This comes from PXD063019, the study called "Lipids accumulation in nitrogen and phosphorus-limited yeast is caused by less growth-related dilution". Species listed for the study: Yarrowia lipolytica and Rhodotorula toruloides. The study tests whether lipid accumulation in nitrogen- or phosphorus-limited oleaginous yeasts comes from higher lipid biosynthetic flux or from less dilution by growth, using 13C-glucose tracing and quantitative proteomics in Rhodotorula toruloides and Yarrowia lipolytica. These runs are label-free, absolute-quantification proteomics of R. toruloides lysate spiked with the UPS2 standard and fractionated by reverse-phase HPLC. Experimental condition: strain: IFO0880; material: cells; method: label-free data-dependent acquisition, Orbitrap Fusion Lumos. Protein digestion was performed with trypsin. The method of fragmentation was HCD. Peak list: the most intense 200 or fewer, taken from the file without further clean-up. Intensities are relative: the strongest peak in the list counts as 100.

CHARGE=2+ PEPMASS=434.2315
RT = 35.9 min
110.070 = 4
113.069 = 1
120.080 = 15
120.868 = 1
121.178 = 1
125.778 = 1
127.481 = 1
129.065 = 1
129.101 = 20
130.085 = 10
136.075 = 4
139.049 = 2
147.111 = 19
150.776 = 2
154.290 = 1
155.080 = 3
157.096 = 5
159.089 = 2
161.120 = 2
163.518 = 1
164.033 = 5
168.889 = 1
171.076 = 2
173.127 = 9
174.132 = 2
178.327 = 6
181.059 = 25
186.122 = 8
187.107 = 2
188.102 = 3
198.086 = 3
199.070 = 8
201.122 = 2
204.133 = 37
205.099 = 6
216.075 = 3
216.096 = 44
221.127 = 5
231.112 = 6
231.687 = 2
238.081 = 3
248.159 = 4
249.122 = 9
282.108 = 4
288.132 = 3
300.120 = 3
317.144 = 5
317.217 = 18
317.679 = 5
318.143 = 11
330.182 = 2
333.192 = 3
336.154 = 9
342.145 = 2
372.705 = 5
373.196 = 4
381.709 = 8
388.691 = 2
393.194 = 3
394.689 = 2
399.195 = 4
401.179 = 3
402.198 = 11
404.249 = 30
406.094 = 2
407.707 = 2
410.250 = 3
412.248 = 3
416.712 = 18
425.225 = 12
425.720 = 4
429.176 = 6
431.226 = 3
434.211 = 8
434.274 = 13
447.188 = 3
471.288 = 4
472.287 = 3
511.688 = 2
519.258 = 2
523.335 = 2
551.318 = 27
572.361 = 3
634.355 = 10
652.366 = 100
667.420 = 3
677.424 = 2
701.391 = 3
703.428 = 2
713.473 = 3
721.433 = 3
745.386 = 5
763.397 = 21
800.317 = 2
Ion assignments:
652.37 y6+
216.10 b2+
204.13 y2+
404.25 y4+
551.32 y5+
763.40 y7-NH3+
129.10 y1-H2O+
147.11 y1+
317.22 y3+
120.08 imm. F
425.23 p-H2O++
318.14 int TFS-H2O
634.36 y6-H2O+
130.09 y1-NH3+
249.12 int TF
173.13 int SL-CO
336.15 int TFS
381.71 y7-H2O++
199.07 b2-NH3+
186.12 y2-H2O+
231.11 int TF-H2O
317.14 b3+
221.13 int TF-CO
317.68 y6-H2O++
425.72 p-NH3++
198.09 b2-H2O+
188.10 a2+
447.19 b4-NH3+
300.12 b3-NH3+
187.11 y2-NH3+
174.13 int SL-CO iso1
201.12 int SL
Putative peptide: SQTFSLGK
Confidence: very strong
Mods: none; Chemical formula: C38H62N10O13; Monoisotopic mass: 866.4498 Da; Bond coverage: 6 of 7; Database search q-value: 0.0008; Order not shown by the fragments: S1-Q2